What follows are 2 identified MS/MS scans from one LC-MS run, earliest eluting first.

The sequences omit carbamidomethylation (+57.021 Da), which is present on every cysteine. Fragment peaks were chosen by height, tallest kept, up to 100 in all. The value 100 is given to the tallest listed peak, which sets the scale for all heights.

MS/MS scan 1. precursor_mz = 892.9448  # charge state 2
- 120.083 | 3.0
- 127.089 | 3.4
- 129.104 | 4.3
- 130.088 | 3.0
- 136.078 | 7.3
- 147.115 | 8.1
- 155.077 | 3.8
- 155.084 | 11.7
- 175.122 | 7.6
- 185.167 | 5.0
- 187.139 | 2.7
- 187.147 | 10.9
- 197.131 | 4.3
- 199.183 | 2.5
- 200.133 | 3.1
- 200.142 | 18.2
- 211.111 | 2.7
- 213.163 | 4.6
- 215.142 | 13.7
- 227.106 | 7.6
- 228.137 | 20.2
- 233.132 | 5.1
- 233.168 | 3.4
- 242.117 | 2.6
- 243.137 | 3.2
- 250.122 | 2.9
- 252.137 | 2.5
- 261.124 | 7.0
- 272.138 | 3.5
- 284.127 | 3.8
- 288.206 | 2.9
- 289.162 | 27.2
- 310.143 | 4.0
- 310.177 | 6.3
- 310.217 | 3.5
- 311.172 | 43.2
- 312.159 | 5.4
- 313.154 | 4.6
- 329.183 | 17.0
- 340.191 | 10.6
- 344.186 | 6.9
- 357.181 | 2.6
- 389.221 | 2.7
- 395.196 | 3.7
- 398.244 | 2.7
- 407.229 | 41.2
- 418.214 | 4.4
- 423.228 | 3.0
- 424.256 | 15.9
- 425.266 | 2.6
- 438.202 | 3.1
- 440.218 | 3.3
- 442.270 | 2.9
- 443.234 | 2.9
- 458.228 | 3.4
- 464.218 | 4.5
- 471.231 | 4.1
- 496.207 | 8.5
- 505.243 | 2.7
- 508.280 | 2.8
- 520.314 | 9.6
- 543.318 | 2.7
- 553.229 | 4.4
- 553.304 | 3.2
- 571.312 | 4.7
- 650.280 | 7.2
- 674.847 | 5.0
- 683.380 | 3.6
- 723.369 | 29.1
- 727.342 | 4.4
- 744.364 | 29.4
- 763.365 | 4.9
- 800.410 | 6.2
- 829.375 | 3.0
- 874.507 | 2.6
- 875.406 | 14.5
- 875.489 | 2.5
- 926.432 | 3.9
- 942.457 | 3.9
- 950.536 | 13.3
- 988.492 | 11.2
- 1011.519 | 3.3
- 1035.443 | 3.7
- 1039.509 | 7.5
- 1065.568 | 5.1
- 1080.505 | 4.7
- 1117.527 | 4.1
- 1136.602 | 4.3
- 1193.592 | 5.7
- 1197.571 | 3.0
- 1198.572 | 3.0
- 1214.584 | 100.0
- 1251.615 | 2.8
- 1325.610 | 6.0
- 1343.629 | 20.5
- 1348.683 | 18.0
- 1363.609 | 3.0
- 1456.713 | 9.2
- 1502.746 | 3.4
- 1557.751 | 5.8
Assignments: {"175.122": "y_1", "289.162": "y_2", "505.243": "y_4", "744.364": "y_7", "875.406": "y_8", "438.202": "y_8(2+)", "988.492": "y_9", "1117.527": "y_10", "1214.584": "y_11", "1343.629": "y_12", "1456.713": "y_13", "1557.751": "y_14", "228.137": "b_2", "329.183": "b_3", "442.270": "b_4", "571.312": "b_5", "272.138": "y_2-NH3", "727.342": "y_7-NH3", "1197.571": "y_11-NH3", "1325.610": "y_12-H2O", "211.111": "b_2-NH3", "311.172": "b_3-H2O", "312.159": "b_3-NH3", "424.256": "b_4-H2O", "553.304": "b_5-H2O", "200.142": "a_2", "543.318": "a_5", "471.231": "int PEIM", "1198.572": "y_11-NH3 13C"}
Best candidate: NLTLEPEIMPAATDNR
Reliability: 99%
Molecular formula: C75H125N21O27S | Matched intensity: 49% | Protein's organism: Homo sapiens | Residues the ladder does not order: N1-L2, P10-A12, T13-D14

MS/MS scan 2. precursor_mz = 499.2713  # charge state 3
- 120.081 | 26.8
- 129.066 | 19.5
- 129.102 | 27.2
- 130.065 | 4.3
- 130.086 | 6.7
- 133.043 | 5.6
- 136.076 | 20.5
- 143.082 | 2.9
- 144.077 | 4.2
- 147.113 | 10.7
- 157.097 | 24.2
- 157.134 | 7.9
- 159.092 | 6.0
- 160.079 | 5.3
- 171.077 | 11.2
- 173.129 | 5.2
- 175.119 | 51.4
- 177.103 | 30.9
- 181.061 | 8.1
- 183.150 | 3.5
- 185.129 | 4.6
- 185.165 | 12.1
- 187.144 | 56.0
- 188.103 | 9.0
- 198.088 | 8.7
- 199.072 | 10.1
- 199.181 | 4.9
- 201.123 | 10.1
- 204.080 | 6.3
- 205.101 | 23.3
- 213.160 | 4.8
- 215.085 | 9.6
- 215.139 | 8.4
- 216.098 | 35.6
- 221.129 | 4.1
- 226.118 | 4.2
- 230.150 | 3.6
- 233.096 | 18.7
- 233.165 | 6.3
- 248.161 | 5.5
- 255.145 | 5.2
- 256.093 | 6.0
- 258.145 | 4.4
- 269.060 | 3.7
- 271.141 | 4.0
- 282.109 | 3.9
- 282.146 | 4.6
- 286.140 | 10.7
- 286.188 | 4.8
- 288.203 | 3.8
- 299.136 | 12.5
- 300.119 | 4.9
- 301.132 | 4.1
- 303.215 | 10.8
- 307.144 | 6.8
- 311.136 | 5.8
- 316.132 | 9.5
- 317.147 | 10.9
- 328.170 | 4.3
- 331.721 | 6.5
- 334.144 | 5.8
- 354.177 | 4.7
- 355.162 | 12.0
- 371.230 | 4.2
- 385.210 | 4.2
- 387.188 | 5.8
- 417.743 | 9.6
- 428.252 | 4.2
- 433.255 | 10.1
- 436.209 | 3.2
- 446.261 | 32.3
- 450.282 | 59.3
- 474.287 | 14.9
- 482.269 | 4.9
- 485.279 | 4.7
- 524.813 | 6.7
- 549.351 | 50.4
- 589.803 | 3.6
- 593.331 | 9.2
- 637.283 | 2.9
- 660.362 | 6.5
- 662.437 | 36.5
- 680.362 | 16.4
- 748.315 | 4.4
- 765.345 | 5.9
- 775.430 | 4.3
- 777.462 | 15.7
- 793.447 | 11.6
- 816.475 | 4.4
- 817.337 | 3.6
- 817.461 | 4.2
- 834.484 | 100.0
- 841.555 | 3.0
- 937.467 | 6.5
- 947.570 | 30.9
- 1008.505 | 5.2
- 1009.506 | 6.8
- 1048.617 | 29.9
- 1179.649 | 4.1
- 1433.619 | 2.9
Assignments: {"175.119": "y_1", "303.215": "y_2", "450.282": "y_3", "549.351": "y_4", "662.437": "y_5", "331.721": "y_5(2+)", "777.462": "y_6", "834.484": "y_7", "417.743": "y_7(2+)", "947.570": "y_8", "474.287": "y_8(2+)", "1048.617": "y_9", "524.813": "y_9(2+)", "1179.649": "y_10", "216.098": "b_2", "317.147": "b_3", "286.188": "y_2-NH3", "433.255": "y_3-NH3", "816.475": "y_7-H2O", "817.461": "y_7-NH3", "198.088": "b_2-H2O", "199.072": "b_2-NH3", "299.136": "b_3-H2O", "300.119": "b_3-NH3", "817.337": "b_8-NH3", "188.103": "a_2", "185.165": "int IV-CO", "187.144": "int TL-CO", "205.101": "int TM-CO", "213.160": "int IV", "215.085": "int TM-H2O", "215.139": "int TL", "233.096": "int TM", "286.140": "int LGD", "316.132": "int TMT-H2O", "334.144": "int TMT", "385.210": "int GDIV", "387.188": "int TLGD", "120.081": "imm. F"}
Best candidate: TNTMTLGDIVFKR
Reliability: 99%
Molecular formula: C65H110N18O20S | Matched intensity: 61% | Protein's organism: Homo sapiens | Residues the ladder does not order: T1-N2

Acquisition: The material is from Homo sapiens. The fragmentation method was HCD.